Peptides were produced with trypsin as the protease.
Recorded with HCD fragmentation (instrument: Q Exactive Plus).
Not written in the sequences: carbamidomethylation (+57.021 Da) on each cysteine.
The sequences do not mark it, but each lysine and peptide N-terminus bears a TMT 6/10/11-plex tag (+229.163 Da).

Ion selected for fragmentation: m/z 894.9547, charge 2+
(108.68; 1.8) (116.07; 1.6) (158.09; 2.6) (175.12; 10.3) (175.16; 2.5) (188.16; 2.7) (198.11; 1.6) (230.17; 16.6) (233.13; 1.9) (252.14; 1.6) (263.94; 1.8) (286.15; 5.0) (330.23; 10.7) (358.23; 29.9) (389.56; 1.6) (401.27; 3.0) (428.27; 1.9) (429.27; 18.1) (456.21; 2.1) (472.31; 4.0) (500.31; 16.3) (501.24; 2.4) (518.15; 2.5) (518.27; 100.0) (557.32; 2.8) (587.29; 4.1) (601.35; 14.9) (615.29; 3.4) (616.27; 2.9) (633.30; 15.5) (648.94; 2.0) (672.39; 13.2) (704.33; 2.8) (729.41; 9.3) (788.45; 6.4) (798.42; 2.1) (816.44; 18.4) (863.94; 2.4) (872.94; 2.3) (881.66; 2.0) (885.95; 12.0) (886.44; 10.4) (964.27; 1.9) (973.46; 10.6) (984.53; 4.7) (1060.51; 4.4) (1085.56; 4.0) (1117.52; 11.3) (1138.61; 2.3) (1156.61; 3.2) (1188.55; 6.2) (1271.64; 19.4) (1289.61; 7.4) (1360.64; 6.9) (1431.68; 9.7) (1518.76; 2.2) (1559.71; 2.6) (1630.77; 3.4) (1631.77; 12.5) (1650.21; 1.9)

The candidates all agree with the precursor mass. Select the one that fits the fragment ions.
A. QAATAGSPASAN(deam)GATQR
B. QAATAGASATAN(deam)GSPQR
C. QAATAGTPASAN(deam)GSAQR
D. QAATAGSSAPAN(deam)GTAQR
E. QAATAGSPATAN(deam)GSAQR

Choose E, QAATAGSPATAN(deam)GSAQR. Totals of matched b and y ions: 16 for A, 13 for B, 19 for C, 16 for D and 22 for E.

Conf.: 0.99
Interpreted peaks:
y1-NH3 158.09
y1 175.12
cleaved tag 230.17
y2-NH3 286.15
a1 330.23
b1 358.23
a2 401.27
b2 429.27
int PATAN(deam) 456.21
a3 472.31
b3 500.31
y5-NH3 501.24
y5 518.27
b4 601.35
y6-H2O 615.29
y6-NH3 616.27
y6 633.30
b5 672.39
y7 704.33
b6 729.41
b7 816.44
precursor-H2O++ 885.95
precursor-NH3++ 886.44
y10 973.46
b9 984.53
y11 1060.51
b10 1085.56
y12 1117.52
b11-H2O 1138.61
b11 1156.61
y13 1188.55
b12 1271.64
y14 1289.61
y15 1360.64
y16 1431.68